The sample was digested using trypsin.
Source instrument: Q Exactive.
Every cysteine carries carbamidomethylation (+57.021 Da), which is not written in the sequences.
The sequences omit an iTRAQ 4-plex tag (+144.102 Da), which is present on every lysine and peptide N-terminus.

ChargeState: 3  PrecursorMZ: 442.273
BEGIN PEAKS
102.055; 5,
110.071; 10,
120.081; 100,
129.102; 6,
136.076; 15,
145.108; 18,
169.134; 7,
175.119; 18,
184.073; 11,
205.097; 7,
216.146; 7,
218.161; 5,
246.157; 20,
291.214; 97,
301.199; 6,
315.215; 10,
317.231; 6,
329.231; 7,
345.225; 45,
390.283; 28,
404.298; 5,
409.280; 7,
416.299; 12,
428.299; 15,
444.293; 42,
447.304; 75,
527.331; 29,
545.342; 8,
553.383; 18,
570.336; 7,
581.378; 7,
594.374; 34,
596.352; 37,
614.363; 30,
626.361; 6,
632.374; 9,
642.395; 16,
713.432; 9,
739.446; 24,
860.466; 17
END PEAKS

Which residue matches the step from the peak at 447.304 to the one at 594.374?
Taking the difference yields 147.070, in agreement with phenylalanine (F), residue mass 147.068.

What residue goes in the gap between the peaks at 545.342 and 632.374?
The residue matching the gap of 87.032 is serine (S), residue mass 87.032.

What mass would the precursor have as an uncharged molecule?
Computed: 1323.797 Da. Method: (m/z − 1.00728) × 3.

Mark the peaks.
y1 = 291.214, y2 = 390.283, y3 = 447.304, y4 = 594.374, b1 = 246.157, b2 = 345.225, b3 = 444.293, b4 = 545.342, b5 = 632.374, b4-H2O = 527.331, b5-H2O = 614.363, b6-H2O = 713.432, a1 = 218.161, a2 = 317.231, a3 = 416.299, internal FG = 205.097, immonium F = 120.081, tag ion = 145.108

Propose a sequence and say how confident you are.
1. TVVTSVFGVK [99%]

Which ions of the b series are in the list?
b1, b2, b3, b4 and b5.

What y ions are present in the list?
y1, y2, y3 and y4.